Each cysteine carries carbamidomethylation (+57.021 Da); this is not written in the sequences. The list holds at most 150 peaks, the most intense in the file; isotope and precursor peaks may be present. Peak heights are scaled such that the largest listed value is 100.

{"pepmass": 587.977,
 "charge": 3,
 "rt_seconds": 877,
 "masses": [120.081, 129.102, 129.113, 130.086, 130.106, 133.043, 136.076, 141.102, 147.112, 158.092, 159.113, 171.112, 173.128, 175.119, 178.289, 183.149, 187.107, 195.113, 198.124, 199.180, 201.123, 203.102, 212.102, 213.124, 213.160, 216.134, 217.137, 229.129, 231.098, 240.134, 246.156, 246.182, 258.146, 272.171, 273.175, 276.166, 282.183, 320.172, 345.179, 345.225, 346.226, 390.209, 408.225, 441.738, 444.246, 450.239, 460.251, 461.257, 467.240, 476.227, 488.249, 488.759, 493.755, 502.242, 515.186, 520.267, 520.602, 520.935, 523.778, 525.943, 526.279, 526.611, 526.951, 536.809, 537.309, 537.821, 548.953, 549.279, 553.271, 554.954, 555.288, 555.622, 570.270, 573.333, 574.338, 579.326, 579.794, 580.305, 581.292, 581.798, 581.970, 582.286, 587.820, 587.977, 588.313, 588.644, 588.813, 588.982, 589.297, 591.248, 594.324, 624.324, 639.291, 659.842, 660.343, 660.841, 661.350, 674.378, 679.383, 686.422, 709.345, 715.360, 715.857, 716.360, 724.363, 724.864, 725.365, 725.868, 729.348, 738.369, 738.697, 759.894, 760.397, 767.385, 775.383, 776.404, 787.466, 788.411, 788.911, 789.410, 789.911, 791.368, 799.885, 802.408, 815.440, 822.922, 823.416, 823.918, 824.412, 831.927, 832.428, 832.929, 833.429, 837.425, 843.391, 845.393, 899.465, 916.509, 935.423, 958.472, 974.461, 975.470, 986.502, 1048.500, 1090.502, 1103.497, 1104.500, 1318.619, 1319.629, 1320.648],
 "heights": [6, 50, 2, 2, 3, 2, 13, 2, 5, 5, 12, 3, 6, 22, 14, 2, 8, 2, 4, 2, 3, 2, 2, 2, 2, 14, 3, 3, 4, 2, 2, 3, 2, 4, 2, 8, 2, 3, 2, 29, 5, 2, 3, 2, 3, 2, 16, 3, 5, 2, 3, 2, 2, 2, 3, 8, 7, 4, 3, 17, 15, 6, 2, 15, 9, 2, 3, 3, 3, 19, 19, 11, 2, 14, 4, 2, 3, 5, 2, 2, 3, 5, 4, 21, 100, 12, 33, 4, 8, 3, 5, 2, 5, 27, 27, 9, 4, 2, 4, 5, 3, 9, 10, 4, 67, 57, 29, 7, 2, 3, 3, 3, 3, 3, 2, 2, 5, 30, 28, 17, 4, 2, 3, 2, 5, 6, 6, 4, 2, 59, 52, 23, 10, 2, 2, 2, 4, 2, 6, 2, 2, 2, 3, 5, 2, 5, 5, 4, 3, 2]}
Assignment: VSKEMDRETLIDVAR
Confidence in the match: secure
Lower-ranked matches: nothing close
Mods: none; Formula: C73H128N22O26S; Source protein: T-complex protein 1 subunit zeta (Cct6a, P80317)
Marked peaks:
| m/z | ion |
|---|---|
| 129.11 | imm. R |
| 158.09 | y_1-NH3 |
| 159.11 | a_2 |
| 171.11 | internal VA |
| 175.12 | y_1 |
| 187.11 | b_2 |
| 198.12 | internal SK-H2O |
| 203.10 | internal ET-CO |
| 216.13 | internal SK |
| 217.14 | internal SK M+1 |
| 229.13 | y_2-NH3 |
| 231.10 | internal ET |
| 240.13 | internal KE-H2O |
| 246.16 | y_2 |
| 258.15 | internal KE |
| 345.18 | internal SKE |
| 345.23 | y_3 |
| 346.23 | y_3 M+1 |
| 444.25 | b_4 |
| 460.25 | y_4 |
| 461.26 | y_4 M+1 |
| 525.94 | y_13 3+ |
| 526.28 | y_13 3+ M+1 |
| 526.61 | y_13 3+ M+2 |
| 536.81 | y_9 2+ |
| 537.31 | y_9 2+ M+1 |
| 554.95 | y_14 3+ |
| 555.29 | y_14 3+ M+1 |
| 555.62 | y_14 3+ M+2 |
| 573.33 | y_5 |
| 574.34 | y_5 M+1 |
| 581.97 | precursor-H2O 3+ |
| 587.98 | precursor 3+ |
| 594.32 | y_10 2+ |
| 659.84 | y_11 2+ |
| 660.34 | y_11 2+ M+1 |
| 660.84 | y_11 2+ M+2 |
| 686.42 | y_6 |
| 709.35 | b_12 2+ |
| 715.36 | y_12-H2O 2+ |
| 715.86 | y_12-NH3 2+ |
| 716.36 | y_12-NH3 2+ M+1 |
| 724.36 | y_12 2+ |
| 724.86 | y_12 2+ M+1 |
| 725.37 | y_12 2+ M+2 |
| 725.87 | y_12 2+ M+3 |
| 787.47 | y_7 |
| 788.41 | y_13 2+ |
| 788.91 | y_13 2+ M+1 |
| 789.41 | y_13 2+ M+2 |
| 789.91 | y_13 2+ M+3 |
| 822.92 | y_14-H2O 2+ |
| 831.93 | y_14 2+ |
| 832.43 | y_14 2+ M+1 |
| 832.93 | y_14 2+ M+2 |
| 833.43 | y_14 2+ M+3 |
| 916.51 | y_8 |

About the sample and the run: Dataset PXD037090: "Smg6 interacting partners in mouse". Organism: Mus musculus. Sample details: material: chromatoid body from testis; genotype: control (Smg6 floxed, Ngn3-Cre negative); extract: DDX4 immunoprecipitation (chromatoid body isolation). The digest was prepared with trypsin. Spectra were recorded on LTQ Orbitrap Elite using HCD fragmentation.